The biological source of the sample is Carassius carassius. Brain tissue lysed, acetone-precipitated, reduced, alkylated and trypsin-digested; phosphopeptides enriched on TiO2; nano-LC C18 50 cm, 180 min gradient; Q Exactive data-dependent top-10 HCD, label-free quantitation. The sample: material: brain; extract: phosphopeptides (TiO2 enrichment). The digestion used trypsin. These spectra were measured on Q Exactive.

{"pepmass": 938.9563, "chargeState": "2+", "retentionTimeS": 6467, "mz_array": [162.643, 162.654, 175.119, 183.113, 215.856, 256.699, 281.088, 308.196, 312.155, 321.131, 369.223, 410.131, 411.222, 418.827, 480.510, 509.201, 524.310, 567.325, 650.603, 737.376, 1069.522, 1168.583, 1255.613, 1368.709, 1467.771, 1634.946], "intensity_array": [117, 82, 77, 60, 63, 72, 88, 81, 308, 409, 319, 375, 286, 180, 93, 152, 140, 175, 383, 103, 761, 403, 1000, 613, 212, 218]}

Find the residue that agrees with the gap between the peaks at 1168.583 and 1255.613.
Taking the difference yields 87.030, in agreement with serine (S), residue mass 87.032.

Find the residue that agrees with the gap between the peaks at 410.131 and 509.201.
Here the gap is 99.070, a match for valine (V) with its residue mass of 99.068.

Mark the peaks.
y1+ (175.119), y3+ (369.223), y5+ (567.325), y10+ (1069.522), y11+ (1168.583), y12+ (1255.613), y13+ (1368.709), y14+ (1467.771), b2+ (281.088), b3+ (410.131), b4+ (509.201), b2-H3PO4+ (183.113), b3-H3PO4+ (312.155), b4-H3PO4+ (411.222), b5-H3PO4+ (524.310)

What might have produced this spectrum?
1) S[+79.9663]LEVLSVTEQGSPTPPR (99%)